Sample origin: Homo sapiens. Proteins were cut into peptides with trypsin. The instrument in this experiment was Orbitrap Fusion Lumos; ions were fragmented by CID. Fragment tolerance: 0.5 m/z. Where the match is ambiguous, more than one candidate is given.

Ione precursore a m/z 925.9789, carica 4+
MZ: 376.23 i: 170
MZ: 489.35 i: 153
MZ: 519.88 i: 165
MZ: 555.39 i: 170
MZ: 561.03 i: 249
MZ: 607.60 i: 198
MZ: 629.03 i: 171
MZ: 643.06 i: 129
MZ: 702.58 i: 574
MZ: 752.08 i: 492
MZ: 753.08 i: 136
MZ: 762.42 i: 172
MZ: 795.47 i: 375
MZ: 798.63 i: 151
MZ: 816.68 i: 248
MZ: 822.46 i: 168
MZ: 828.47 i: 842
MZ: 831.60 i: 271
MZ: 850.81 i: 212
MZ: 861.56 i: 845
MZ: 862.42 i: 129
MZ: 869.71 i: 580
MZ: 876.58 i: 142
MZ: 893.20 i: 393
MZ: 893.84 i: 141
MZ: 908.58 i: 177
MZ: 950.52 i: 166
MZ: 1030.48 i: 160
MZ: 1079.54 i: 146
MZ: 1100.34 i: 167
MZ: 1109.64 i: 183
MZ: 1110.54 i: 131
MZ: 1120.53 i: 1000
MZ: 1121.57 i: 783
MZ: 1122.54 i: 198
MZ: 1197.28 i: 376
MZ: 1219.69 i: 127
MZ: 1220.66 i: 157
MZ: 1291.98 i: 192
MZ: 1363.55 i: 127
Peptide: (tmt)-ALQDPNVAAFM(ox)VEPIQGEAGVVVPDPGYLM(ox)GVR
Assignment confidence: 60%
Explained peaks:
y8+	908.58
y10+	1120.53
y10++	561.03
y11+	1219.69
y21++	1100.34
b8++	519.88
b9+	1109.64
b9++	555.39
b10++	629.03
b11++	702.58
b12++	752.08
b13++	816.68
b7-NH3+	950.52
b9+ iso1	1110.54
y10+ iso1	1121.57